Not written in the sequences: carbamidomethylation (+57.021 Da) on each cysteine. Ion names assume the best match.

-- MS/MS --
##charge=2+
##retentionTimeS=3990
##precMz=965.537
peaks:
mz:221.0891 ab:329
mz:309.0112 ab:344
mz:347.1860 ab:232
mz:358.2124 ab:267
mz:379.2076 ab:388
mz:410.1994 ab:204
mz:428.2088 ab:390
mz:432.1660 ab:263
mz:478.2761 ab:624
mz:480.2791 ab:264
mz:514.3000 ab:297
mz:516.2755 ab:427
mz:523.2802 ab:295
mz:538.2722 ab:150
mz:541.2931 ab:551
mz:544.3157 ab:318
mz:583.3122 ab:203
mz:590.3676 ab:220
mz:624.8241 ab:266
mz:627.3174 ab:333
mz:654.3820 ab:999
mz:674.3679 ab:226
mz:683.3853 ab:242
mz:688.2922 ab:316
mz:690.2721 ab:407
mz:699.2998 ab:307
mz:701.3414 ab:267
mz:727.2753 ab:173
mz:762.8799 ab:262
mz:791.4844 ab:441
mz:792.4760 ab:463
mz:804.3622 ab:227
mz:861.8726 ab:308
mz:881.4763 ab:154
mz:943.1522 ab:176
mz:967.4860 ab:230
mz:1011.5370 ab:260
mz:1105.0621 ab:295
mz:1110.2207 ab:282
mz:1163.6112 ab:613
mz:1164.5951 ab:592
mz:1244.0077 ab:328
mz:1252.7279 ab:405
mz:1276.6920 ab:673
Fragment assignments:
mz,ion
379.2076,y_3
478.2761,y_4
791.4844,y_7
1163.6112,y_10
1276.6920,y_11
428.2088,b_4
541.2931,b_5
654.3820,b_6
1011.5370,b_9
516.2755,y_9-NH3++
410.1994,b_4-H2O
523.2802,b_5-H2O
Rank 1: DLAQLLIDEQSLLVFGR
Probability correct: 99%
Molecular formula: C87H144N22O27
Calculated mass: 1929.0571 Da
Intensity explained: 39%
Protein's organism: Arabidopsis thaliana
Measured neutral mass: 1929.059 Da
Order not fixed by the main ion series: D1-Q4, D8-E9, S11-L13, F15-R17

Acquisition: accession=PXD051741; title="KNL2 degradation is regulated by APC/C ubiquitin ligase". The specimen is from Arabidopsis thaliana. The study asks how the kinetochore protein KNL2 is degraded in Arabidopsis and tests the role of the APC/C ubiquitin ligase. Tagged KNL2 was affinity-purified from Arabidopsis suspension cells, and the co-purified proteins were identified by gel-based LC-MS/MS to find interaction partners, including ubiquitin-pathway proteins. Recorded for this sample: extract: IgG bead affinity purification, in-gel tryptic digest. Proteolysis was carried out with trypsin. Note that the instrument was maXis.